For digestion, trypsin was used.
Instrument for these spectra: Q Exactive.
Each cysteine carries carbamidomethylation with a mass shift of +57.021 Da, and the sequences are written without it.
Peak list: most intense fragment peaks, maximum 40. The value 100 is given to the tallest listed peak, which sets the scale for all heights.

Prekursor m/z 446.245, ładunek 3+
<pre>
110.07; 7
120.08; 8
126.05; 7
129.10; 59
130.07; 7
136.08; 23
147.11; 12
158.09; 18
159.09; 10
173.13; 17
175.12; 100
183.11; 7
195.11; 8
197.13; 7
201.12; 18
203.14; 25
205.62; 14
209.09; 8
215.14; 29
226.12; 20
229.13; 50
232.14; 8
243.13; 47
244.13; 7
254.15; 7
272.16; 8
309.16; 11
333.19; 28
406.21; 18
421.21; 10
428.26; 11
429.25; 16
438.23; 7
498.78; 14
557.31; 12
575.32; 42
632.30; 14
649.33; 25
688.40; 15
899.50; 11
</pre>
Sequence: DKPPPNIELTGR (prob. 98%)
PTMs: none
Formula: C58H97N17O19
Monoisotopic mass: 1335.7147 Da
Intensity explained: 65%
Backbone bonds with an ion: 8 of 11
What each peak is:
<pre>
110.07; 7 ?
120.08; 8 ?
126.05; 7 ?
129.10; 59 ?
130.07; 7 ?
136.08; 23 ?
147.11; 12 ?
158.09; 18 y1-17
159.09; 10 ?
173.13; 17 ?
175.12; 100 y1
183.11; 7 ?
195.11; 8 internal PP
197.13; 7 internal LT-18
201.12; 18 ?
203.14; 25 ?
205.62; 14 ?
209.09; 8 ?
215.14; 29 internal LT
226.12; 20 b2-18
229.13; 50 ?
232.14; 8 y2
243.13; 47 internal IE
244.13; 7 b2
254.15; 7 internal LTG-18
272.16; 8 internal LTG
309.16; 11 internal PPN
333.19; 28 y3
406.21; 18 internal PPPN
421.21; 10 b4-17
428.26; 11 y4-18
429.25; 16 y4-17
438.23; 7 b4
498.78; 14 y9^2+
557.31; 12 y5-18
575.32; 42 y5
632.30; 14 b6-17
649.33; 25 b6
688.40; 15 y6
899.50; 11 y8
</pre>